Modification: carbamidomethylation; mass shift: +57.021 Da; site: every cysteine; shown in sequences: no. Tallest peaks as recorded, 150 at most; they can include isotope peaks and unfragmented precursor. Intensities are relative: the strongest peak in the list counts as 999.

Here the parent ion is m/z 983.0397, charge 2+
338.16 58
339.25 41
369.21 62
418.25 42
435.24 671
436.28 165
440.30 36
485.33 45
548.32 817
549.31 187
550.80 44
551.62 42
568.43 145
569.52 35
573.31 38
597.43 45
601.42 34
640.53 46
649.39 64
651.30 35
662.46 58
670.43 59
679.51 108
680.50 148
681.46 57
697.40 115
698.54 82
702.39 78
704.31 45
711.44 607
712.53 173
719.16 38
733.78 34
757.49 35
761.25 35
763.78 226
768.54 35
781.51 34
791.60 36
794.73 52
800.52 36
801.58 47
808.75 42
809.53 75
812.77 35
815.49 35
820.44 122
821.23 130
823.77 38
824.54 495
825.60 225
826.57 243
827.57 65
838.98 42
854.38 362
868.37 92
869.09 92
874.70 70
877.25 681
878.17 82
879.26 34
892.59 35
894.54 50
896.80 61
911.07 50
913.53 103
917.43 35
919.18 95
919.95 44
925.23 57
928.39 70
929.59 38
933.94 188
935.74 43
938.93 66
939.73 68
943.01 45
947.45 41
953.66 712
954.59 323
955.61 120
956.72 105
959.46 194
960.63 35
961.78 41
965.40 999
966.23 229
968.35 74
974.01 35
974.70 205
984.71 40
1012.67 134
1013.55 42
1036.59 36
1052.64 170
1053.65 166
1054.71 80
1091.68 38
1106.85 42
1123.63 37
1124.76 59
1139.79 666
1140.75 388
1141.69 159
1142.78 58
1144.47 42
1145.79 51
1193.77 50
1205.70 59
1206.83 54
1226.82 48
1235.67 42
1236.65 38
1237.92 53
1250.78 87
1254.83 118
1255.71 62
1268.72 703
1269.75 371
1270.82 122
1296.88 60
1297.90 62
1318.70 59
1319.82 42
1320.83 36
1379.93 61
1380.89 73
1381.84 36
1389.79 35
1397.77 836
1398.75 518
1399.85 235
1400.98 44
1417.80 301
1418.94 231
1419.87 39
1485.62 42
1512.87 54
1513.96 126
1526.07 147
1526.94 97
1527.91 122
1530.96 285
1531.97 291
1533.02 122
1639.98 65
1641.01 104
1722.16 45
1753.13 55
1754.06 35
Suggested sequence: VLLNKEESVELYLPYR
Assignment confidence: 0.99
Other candidates: nothing close
Modifications: none
Molecular formula: C91H145N21O27
Calculated mass: 1964.0619 Da
Precursor error: +1.5 ppm
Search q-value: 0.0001
Source protein: Uncharacterized protein (Tb07.13M20.300, Q57YB5)
Precursor neutral mass: 1964.065 Da
What each peak is:
338.16 → y2
435.24 → y3
548.32 → y4
711.44 → y5
824.54 → y6
953.66 → y7
1052.64 → y8
1139.79 → y9
1268.72 → y10
1397.77 → y11
763.78 → y12^2
1639.98 → y13
820.44 → y13^2
877.25 → y14^2
440.30 → b4
568.43 → b5
697.40 → b6
826.57 → b7
913.53 → b8
1012.67 → b9
1141.69 → b10
1254.83 → b11
1417.80 → b12
1530.96 → b13
418.25 → y3-17
1250.78 → y10-18
679.51 → b6-18
680.50 → b6-17
809.53 → b7-17
1123.63 → b10-18
1512.87 → b13-18
1513.96 → b13-17
1389.79 → a12
436.28 → y3 M+1
549.31 → y4 M+1
569.52 → b5 M+1
681.46 → b6-17 M+1
712.53 → y5 M+1
825.60 → y6 M+1
827.57 → b7 M+1
954.59 → y7 M+1
1013.55 → b9 M+1
1140.75 → y9 M+1
1142.78 → b10 M+1
1255.71 → b11 M+1
1269.75 → y10 M+1
1398.75 → y11 M+1
1418.94 → b12 M+1
1531.97 → b13 M+1

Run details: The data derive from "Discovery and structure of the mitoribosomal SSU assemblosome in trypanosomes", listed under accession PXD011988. The sample was prepared from Trypanosoma brucei brucei TREU927. Conditions of this sample: strain: TREU927; material: affinity-purified mitoribosomal small subunit assembly intermediate. The protease here was trypsin. The instrument used was LTQ Orbitrap Elite. Fragment m/z values are accurate only to about 0.5.